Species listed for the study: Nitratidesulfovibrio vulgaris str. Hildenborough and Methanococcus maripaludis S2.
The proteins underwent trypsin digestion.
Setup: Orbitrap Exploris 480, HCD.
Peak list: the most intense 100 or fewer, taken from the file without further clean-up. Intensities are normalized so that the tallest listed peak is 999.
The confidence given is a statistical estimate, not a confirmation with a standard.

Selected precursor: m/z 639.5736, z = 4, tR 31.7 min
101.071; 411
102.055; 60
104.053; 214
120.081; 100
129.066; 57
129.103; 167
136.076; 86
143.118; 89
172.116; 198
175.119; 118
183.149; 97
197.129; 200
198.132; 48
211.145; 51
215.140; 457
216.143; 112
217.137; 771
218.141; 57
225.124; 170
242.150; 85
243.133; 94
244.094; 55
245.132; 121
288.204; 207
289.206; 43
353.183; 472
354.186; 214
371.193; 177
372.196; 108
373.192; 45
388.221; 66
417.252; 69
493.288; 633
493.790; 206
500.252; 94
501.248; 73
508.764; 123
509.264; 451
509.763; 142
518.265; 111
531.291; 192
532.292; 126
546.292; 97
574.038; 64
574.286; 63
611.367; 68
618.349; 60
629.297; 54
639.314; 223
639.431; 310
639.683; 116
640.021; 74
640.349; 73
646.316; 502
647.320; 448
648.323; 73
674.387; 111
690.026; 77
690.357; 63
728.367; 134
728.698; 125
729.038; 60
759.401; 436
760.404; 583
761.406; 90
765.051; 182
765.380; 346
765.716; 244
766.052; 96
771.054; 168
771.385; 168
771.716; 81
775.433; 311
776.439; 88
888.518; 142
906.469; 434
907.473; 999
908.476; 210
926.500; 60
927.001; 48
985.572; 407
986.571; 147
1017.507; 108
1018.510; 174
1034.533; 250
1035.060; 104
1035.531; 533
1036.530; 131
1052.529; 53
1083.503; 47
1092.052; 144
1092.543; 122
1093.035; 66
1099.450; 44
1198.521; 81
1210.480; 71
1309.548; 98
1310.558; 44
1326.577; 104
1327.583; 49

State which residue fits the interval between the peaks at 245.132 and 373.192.
Difference 128.060, in line with glutamine (Q) (residue mass 128.059).

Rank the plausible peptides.
MIQDSEFFRMEGVPITKEEIR
Confidence in the match: 0.99

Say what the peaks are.
175.119	y1
288.204	y2
417.252	y3
546.292	y4
674.387	y5
775.433	y6
388.221	y6^2+
888.518	y7
985.572	y8
493.288	y8^2+
926.500	y15^2+
1034.533	y17^2+
690.026	y17^3+
1092.052	y18^2+
728.367	y18^3+
771.054	y19^3+
245.132	b2
373.192	b3
217.137	a2
101.071	imm Q
102.055	imm E
104.053	imm M
120.081	imm F
218.141	a2 13C
289.206	y2 13C
493.790	y8^2+ 13C
690.357	y17^3+ 13C
728.698	y18^3+ 13C
729.038	y18^3+ 13C2
771.385	y19^3+ 13C
771.716	y19^3+ 13C2
776.439	y6 13C
927.001	y15^2+ 13C
986.571	y8 13C
Probably mixed in: EIQFLDNELR (2+), giving b2 243.133, b3 371.193, b4 518.265, y4 531.291, y5 646.316, y6 759.401, y7 906.469